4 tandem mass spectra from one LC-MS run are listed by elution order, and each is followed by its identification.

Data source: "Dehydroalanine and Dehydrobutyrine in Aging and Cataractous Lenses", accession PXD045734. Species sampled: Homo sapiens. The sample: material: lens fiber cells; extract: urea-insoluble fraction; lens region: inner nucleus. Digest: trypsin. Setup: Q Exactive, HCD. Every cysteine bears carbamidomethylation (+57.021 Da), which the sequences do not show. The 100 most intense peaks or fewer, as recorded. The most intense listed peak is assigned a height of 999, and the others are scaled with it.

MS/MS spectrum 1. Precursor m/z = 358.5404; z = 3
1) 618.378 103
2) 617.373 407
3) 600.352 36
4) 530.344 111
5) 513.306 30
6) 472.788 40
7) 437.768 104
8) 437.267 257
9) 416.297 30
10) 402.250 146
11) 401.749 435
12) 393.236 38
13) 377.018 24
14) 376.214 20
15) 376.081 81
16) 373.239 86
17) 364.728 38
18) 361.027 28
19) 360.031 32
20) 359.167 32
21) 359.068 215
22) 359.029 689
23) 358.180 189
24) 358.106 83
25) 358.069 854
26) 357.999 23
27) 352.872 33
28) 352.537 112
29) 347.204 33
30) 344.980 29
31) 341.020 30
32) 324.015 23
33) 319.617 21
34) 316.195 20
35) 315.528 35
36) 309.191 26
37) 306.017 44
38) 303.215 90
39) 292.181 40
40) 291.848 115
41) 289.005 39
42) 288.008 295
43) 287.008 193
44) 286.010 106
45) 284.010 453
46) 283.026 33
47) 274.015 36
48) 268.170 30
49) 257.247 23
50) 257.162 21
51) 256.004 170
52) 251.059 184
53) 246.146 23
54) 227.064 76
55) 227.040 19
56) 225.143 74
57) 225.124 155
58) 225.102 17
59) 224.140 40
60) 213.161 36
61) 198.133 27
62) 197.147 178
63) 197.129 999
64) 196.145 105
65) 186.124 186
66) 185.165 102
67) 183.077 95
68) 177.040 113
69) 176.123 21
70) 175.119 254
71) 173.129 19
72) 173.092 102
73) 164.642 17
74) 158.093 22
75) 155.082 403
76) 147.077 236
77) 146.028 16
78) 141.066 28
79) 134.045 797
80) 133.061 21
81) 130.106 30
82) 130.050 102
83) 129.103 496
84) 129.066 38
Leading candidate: EAAGKSNLKR
P(correct): 99%
Mods: none
Theoretical neutral mass: 1072.5989 Da
Bonds covered: 9 of 9
Stretches of unproven order: none
Identified fragments:
m/z 175.119: y_1
m/z 303.215: y_2
m/z 416.297: y_3
m/z 530.344: y_4
m/z 617.373: y_5
m/z 309.191: y_5^2
m/z 373.239: y_6^2
m/z 401.749: y_7^2
m/z 268.170: y_7^3
m/z 437.267: y_8^2
m/z 291.848: y_8^3
m/z 472.788: y_9^2
m/z 315.528: y_9^3
m/z 158.093: y_1-NH3
m/z 257.162: y_4-NH3^2
m/z 600.352: y_5-NH3
m/z 364.728: y_6-NH3^2
m/z 393.236: y_7-NH3^2
m/z 183.077: b_2-H2O
m/z 173.092: a_2
m/z 352.537: precursor-H2O^3
m/z 176.123: y_1 iso1
m/z 292.181: y_8^3 iso1
m/z 352.872: precursor-H2O^3 iso1
m/z 402.250: y_7^2 iso1
m/z 437.768: y_8^2 iso1
m/z 618.378: y_5 iso1

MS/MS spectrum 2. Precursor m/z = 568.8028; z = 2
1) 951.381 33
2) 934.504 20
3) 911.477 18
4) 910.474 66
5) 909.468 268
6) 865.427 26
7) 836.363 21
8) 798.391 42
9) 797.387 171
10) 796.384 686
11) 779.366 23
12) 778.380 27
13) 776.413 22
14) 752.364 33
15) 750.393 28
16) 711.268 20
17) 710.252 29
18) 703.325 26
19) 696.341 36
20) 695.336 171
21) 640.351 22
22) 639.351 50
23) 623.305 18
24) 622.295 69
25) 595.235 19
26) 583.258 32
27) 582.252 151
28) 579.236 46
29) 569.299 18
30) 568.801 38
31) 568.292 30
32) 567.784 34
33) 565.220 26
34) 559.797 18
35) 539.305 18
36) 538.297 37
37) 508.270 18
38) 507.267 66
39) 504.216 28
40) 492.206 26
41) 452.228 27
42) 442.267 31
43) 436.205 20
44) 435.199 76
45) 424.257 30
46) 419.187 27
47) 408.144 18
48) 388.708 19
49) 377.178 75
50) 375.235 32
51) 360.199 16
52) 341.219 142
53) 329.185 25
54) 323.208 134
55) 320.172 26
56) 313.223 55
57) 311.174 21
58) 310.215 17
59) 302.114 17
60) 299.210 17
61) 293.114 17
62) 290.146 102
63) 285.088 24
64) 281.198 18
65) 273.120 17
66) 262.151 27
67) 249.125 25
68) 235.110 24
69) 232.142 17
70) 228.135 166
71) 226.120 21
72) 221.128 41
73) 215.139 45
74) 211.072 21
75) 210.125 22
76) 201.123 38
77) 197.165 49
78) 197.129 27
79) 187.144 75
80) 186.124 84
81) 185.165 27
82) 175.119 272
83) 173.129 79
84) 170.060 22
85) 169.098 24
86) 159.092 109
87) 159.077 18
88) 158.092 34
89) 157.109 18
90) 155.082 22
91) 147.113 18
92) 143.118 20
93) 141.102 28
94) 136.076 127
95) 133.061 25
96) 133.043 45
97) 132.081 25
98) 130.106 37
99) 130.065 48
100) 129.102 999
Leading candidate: (+42.01)-GKITLYEDR
P(correct): 98%
Mods: acetylation on the N-terminus
Theoretical neutral mass: 1135.5873 Da
Bonds covered: 7 of 8
Stretches of unproven order: G1-K2
Identified fragments:
m/z 175.119: y_1
m/z 290.146: y_2
m/z 419.187: y_3
m/z 582.252: y_4
m/z 695.336: y_5
m/z 796.384: y_6
m/z 909.468: y_7
m/z 228.135: b_2
m/z 341.219: b_3
m/z 442.267: b_4
m/z 157.109: y_1-H2O
m/z 158.092: y_1-NH3
m/z 273.120: y_2-NH3
m/z 565.220: y_4-NH3
m/z 778.380: y_6-H2O
m/z 210.125: b_2-H2O
m/z 323.208: b_3-H2O
m/z 424.257: b_4-H2O
m/z 313.223: a_3
m/z 559.797: precursor-H2O^2
m/z 568.801: precursor^2
m/z 187.144: int(IT-CO)
m/z 197.129: int(IT-H2O)
m/z 215.139: int(IT)
m/z 293.114: int(YE)
m/z 136.076: Imm-Y
m/z 569.299: precursor^2 iso1
m/z 583.258: y_4 iso1
m/z 696.341: y_5 iso1
m/z 797.387: y_6 iso1
m/z 798.391: y_6 iso2
m/z 910.474: y_7 iso1
m/z 911.477: y_7 iso2

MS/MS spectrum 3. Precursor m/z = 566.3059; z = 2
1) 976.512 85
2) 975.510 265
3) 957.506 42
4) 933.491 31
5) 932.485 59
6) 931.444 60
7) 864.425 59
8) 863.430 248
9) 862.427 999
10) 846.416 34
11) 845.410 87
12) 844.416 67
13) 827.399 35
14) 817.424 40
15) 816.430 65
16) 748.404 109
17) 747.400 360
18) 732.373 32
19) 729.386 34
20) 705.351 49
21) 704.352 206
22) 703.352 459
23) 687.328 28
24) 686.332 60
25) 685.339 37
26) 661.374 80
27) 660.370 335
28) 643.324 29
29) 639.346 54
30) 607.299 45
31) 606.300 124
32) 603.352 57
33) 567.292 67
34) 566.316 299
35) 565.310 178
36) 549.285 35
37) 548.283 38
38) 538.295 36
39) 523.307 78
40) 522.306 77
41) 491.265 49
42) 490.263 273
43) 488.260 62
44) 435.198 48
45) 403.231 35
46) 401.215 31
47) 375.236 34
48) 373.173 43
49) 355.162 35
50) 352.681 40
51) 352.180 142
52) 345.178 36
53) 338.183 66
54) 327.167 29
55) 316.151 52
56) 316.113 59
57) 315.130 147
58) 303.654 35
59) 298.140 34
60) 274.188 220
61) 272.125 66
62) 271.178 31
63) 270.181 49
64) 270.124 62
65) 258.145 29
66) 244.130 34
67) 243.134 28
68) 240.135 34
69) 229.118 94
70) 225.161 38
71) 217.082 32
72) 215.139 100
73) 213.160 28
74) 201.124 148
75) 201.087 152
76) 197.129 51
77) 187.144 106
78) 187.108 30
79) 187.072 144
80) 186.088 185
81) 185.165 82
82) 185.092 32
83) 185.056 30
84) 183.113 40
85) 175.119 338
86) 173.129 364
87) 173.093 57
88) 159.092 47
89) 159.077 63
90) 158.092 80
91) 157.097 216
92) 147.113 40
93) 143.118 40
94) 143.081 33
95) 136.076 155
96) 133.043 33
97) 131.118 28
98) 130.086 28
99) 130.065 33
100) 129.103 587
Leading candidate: KAEEALSDLR
P(correct): 90%
Mods: none
Theoretical neutral mass: 1130.5932 Da
Bonds covered: 6 of 9
Stretches of unproven order: K1-A2, E3-A5
Identified fragments:
m/z 175.119: y_1
m/z 403.231: y_3
m/z 490.263: y_4
m/z 603.352: y_5
m/z 932.485: y_8
m/z 729.386: b_7
m/z 844.416: b_8
m/z 957.506: b_9
m/z 158.092: y_1-NH3
m/z 271.178: y_2-NH3
m/z 183.113: b_2-NH3
m/z 827.399: b_8-NH3
m/z 491.265: y_4 iso1
m/z 933.491: y_8 iso1

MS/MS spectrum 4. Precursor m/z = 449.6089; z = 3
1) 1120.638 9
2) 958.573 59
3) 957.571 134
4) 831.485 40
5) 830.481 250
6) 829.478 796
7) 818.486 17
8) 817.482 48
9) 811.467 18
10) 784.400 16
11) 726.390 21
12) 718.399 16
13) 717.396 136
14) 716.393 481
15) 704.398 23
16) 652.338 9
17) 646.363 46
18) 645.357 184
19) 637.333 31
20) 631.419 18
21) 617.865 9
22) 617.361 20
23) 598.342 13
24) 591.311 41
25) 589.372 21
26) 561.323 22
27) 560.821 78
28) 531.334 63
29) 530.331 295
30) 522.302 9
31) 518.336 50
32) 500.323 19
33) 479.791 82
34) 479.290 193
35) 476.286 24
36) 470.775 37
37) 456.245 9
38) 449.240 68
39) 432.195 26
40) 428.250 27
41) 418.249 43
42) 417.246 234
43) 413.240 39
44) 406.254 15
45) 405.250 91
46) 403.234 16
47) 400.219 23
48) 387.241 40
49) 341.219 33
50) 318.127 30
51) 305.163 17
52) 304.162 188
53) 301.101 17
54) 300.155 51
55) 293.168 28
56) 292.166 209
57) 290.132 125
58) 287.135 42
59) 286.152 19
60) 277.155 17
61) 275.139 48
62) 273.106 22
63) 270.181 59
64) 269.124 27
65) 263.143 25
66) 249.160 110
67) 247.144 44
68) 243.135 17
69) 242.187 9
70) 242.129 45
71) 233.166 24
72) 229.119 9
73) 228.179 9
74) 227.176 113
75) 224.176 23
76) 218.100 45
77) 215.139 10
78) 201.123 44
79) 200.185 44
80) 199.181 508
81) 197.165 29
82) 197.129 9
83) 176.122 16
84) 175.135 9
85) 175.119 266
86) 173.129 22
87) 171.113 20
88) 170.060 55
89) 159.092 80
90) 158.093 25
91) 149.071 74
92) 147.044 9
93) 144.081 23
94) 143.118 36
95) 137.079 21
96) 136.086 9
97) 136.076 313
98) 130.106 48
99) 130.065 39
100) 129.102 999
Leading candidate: LLYKLADLIER
P(correct): 99%
Mods: none
Theoretical neutral mass: 1345.7969 Da
Bonds covered: 10 of 10
Stretches of unproven order: none
Identified fragments:
m/z 175.119: y_1
m/z 304.162: y_2
m/z 417.246: y_3
m/z 530.331: y_4
m/z 645.357: y_5
m/z 716.393: y_6
m/z 829.478: y_7
m/z 957.571: y_8
m/z 479.290: y_8^2
m/z 1120.638: y_9
m/z 560.821: y_9^2
m/z 617.361: y_10^2
m/z 227.176: b_2
m/z 518.336: b_4
m/z 631.419: b_5
m/z 817.482: b_7
m/z 158.093: y_1-NH3
m/z 286.152: y_2-H2O
m/z 287.135: y_2-NH3
m/z 400.219: y_3-NH3
m/z 811.467: y_7-H2O
m/z 470.775: y_8-NH3^2
m/z 500.323: b_4-H2O
m/z 199.181: a_2
m/z 201.123: int(DL-CO)
m/z 215.139: int(IE-CO)
m/z 229.119: int(DL)
m/z 242.187: int(KL)
m/z 243.135: int(IE)
m/z 249.160: int(LY-CO)
m/z 277.155: int(LY)
m/z 292.166: int(YK)
m/z 300.155: int(LAD)
m/z 405.250: int(LYK)
m/z 413.240: int(LADL)
m/z 428.250: int(KLAD)
m/z 476.286: int(YKLA)
m/z 136.076: Imm-Y
m/z 137.079: Imm-Y iso1
m/z 176.122: y_1 iso1
m/z 200.185: a_2 iso1
m/z 228.179: b_2 iso1
m/z 293.168: int(YK) iso1
m/z 305.163: y_2 iso1
m/z 406.254: int(LYK) iso1
m/z 418.249: y_3 iso1
m/z 479.791: y_8^2 iso1
m/z 531.334: y_4 iso1
m/z 561.323: y_9^2 iso1
m/z 617.865: y_10^2 iso1
m/z 646.363: y_5 iso1
m/z 717.396: y_6 iso1
m/z 718.399: y_6 iso2
m/z 818.486: b_7 iso1
m/z 830.481: y_7 iso1
m/z 831.485: y_7 iso2
m/z 958.573: y_8 iso1